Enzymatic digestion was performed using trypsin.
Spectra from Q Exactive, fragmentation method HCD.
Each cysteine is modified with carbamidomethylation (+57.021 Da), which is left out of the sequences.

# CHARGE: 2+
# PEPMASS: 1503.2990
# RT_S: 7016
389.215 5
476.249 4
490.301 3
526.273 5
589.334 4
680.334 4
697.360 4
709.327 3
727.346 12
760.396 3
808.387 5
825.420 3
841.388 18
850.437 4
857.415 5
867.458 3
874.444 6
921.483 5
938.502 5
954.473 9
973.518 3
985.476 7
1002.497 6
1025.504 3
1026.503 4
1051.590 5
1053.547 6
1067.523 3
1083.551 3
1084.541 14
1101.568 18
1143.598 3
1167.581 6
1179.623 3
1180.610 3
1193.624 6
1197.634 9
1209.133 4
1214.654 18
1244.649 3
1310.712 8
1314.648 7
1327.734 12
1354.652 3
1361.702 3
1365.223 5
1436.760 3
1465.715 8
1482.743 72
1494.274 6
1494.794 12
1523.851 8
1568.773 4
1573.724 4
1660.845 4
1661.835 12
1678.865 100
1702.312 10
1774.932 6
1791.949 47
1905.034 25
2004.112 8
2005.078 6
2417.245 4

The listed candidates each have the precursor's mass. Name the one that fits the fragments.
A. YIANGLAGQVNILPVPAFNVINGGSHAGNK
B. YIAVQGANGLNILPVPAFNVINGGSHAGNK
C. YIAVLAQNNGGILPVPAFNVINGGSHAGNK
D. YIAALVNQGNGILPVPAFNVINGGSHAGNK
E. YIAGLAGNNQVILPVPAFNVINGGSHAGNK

Option E: YIAGLAGNNQVILPVPAFNVINGGSHAGNK. Matched ions (b and y): 18 for A, 18 for B, 17 for C, 17 for D and 26 for E.

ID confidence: 99%
Peak assignments: 389.215 is y4; 526.273 is y5; 727.346 is y8; 841.388 is y9; 954.473 is y10; 1053.547 is y11; 1167.581 is y12; 1314.648 is y13; 1482.743 is y15; 1678.865 is y17; 1791.949 is y18; 1905.034 is y19; 2004.112 is y20; 1180.610 is y23 2+; 2417.245 is y24; 1209.133 is y24 2+; 1244.649 is y25 2+; 1365.223 is y28 2+; 589.334 is b6; 760.396 is b8; 874.444 is b9; 1002.497 is b10; 1101.568 is b11; 1214.654 is b12; 1327.734 is b13; 1523.851 is b15; 709.327 is y8-H2O; 1465.715 is y15-NH3; 1660.845 is y17-H2O; 1661.835 is y17-NH3; 1774.932 is y18-NH3; 857.415 is b9-NH3; 985.476 is b10-NH3; 1083.551 is b11-H2O; 1084.541 is b11-NH3; 1197.634 is b12-NH3; 1310.712 is b13-NH3; 1494.274 is parent-H2O 2+; 1494.794 is parent-NH3 2+